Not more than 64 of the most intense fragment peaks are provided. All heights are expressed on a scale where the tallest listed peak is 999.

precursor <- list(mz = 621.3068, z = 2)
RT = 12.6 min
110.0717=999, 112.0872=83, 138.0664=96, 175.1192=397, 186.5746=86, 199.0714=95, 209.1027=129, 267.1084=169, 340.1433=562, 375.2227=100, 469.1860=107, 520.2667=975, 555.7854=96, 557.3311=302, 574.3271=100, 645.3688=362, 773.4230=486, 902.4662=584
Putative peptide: MAHEQAGALSAR (0.99)
Modified residues: none
Chemical formula: C50H84N18O17S
Mass error: +0.6 ppm
Explained intensity: 88%
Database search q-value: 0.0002
Precursor neutral mass: 1240.599 Da
Order taken from the database: G7-A11
Fragment matches:
  110.07 H immonium
  112.09 R-NH3 immonium
  175.12 y1+
  209.10 internal-AH
  267.11 internal-HE
  340.14 b3+
  469.19 b4+
  520.27 y10++
  555.79 y11++
  574.33 y6+
  645.37 y7+
  773.42 y8+
  902.47 y9+

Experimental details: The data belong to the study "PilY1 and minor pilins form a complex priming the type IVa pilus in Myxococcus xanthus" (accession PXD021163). Species of origin: Myxococcus xanthus DK 1622. Experimental condition: strain: DK1622 derivative. Proteolysis was carried out with trypsin. The instrument was Q Exactive.